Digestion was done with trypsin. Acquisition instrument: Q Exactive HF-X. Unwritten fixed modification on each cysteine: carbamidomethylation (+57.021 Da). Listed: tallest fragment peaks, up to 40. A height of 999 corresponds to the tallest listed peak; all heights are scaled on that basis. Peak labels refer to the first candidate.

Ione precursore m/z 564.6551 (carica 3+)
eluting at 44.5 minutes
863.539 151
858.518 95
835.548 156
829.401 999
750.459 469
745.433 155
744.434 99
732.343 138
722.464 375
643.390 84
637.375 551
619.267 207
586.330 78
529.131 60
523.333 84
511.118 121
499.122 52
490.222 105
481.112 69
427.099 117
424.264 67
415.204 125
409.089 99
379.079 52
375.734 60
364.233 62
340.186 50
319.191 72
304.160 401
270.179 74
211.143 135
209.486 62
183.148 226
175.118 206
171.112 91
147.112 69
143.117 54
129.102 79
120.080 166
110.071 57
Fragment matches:
- y1 +R, 175.12
- y2 +E, 304.16
- y4 +AD, 490.22
- y5 +E, 619.27
- y6 +L, 732.34
- y7 +P, 829.40
- y7 2+, 415.20
- b4, 424.26
- b5 +V, 523.33
- b6 +N, 637.38
- b6 2+, 319.19
- b7 +L, 750.46
- b7 2+, 375.73
- b8 +L, 863.54
- a7, 722.46
- a8, 835.55
- internal PI-CO, 183.15
- internal PI, 211.14
- internal PLE, 340.19
Plausible peptides:
#1 GRPIVNLLPLEADER (very strong, 99%)
PTMs: none | Chemical formula: C74H126N22O23 | Theoretical neutral mass: 1690.9366 Da | Precursor error: +4.0 ppm | Bond coverage: 10 of 14 | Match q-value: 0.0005 | Measured neutral mass: 1690.943 Da